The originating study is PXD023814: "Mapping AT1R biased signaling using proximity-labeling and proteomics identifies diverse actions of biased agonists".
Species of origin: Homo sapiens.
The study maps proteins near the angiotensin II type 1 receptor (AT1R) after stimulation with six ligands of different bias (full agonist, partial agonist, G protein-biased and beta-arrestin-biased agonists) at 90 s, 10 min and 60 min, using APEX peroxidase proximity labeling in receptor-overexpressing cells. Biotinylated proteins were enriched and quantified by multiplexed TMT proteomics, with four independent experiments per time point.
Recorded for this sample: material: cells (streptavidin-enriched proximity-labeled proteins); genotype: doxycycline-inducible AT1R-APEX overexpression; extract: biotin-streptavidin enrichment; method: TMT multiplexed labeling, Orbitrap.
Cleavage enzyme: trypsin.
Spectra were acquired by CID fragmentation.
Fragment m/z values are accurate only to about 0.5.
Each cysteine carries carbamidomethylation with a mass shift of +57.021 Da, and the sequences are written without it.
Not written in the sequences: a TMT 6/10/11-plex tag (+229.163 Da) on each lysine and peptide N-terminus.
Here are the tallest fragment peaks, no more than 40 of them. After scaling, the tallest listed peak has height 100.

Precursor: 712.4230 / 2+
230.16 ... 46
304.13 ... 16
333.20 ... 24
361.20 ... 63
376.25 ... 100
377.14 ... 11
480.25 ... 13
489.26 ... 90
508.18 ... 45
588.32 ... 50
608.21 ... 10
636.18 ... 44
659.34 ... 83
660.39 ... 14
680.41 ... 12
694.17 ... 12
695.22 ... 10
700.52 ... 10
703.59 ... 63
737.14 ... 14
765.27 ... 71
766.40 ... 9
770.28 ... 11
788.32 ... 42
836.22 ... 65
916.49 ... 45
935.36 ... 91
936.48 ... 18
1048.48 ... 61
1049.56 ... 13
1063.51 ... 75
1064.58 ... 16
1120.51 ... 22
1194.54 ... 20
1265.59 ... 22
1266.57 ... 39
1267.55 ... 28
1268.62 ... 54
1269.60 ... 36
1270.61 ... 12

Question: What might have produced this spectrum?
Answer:
#1 MFQEAVIK (firm)

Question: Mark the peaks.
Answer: 333.20: a_1, 361.20: b_1, 376.25: y_1, 377.14: y_1 M+1, 480.25: a_2, 489.26: y_2, 508.18: b_2, 588.32: y_3, 608.21: a_3, 636.18: b_3, 659.34: y_4, 660.39: y_4 M+1, 703.59: precursor-H2O²⁺, 765.27: b_4, 766.40: b_4 M+1, 788.32: y_5, 836.22: b_5, 916.49: y_6, 935.36: b_6, 936.48: b_6 M+1, 1048.48: b_7, 1049.56: b_7 M+1, 1063.51: y_7, 1064.58: y_7 M+1

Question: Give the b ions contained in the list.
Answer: b1, b2, b3, b4, b5, b6 and b7.

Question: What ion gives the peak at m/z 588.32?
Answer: The ion y_3 accounts for m/z 588.32: the last 3 residues (VIK), charge 1+.